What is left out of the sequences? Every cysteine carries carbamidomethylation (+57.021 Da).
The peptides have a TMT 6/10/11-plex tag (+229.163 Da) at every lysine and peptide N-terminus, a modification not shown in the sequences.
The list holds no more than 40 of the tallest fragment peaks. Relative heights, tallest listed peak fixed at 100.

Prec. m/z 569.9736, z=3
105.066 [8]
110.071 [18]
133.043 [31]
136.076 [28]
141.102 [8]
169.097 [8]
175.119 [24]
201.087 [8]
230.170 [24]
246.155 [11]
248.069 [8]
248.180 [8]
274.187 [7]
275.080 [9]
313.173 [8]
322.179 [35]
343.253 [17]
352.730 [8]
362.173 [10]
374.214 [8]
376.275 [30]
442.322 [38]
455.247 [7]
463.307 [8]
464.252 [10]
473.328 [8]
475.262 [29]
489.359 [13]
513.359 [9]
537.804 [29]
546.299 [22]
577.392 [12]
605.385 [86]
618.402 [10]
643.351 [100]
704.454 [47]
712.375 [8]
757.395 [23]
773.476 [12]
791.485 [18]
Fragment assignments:
y1 175.119
y2 246.155
y3 374.214
y4 475.262
y5 546.299
y6 643.351
y6++ 322.179
y7 757.395
b1 343.253
b2 442.322
b3 605.385
b4 704.454
b5 791.485
y6-H2O++ 313.173
b5-H2O 773.476
a3 577.392
internal-PA-CO 141.102
internal-PA 169.097
internal-SC 248.069
internal-CN 275.080
immonium C(cam) 133.043
immonium Y 136.076
cleaved tag 230.170
Top candidate: IVYVSCNPATQAR (very strong)
Precursor mass error: +0.8 ppm; Bonds covered: 12 of 12; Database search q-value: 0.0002; Observed mass: 1706.899 Da; Stretches of unproven order: none

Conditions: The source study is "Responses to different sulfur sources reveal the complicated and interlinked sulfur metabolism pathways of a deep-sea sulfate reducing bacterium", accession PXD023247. The material is from Oceanidesulfovibrio marinus. Recorded for this sample: run type: fraction series; strain: CS1; material: cells. Enzyme used for proteolysis: trypsin. Setup: Q Exactive Plus, HCD.